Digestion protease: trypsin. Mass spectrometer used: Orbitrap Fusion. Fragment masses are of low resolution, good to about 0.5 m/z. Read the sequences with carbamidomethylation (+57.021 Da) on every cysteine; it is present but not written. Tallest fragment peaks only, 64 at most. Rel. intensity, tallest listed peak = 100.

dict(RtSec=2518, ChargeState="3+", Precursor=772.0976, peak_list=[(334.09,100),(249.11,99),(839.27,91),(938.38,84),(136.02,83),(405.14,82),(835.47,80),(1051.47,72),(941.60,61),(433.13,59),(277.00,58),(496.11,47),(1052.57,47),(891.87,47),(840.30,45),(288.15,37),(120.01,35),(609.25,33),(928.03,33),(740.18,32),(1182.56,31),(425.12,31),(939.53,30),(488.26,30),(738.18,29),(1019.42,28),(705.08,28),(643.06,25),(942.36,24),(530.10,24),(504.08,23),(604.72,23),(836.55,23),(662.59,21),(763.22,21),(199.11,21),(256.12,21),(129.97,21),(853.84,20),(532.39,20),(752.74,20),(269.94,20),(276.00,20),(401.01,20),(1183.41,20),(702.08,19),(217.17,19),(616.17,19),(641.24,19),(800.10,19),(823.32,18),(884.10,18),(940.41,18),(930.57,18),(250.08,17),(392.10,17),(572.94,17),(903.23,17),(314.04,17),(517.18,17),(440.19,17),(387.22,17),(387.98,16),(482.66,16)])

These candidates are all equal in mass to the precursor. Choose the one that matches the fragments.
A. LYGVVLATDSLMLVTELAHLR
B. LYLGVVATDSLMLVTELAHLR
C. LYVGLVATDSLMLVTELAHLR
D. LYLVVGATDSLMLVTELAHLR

A = LYGVVLATDSLMLVTELAHLR.

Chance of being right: 99%
Fragment ions: [(334.09, "b3"), (249.11, "a2"), (839.27, "y7"), (938.38, "y8"), (136.02, "Imm-Y"), (835.47, "y15^2+"), (1051.47, "y9"), (941.60, "y17^2+"), (433.13, "b4"), (277.00, "b2"), (496.11, "y4"), (1052.57, "y9 isotope"), (891.87, "y16^2+"), (840.30, "y7 isotope"), (288.15, "y2"), (609.25, "y5"), (1182.56, "y10"), (425.12, "y3"), (939.53, "y8 isotope"), (738.18, "b14^2+ or y6"), (1019.42, "b10 or y19^2+"), (853.84, "b16^2+"), (1183.41, "y10 isotope"), (217.17, "b4^2+"), (800.10, "y14^2+")]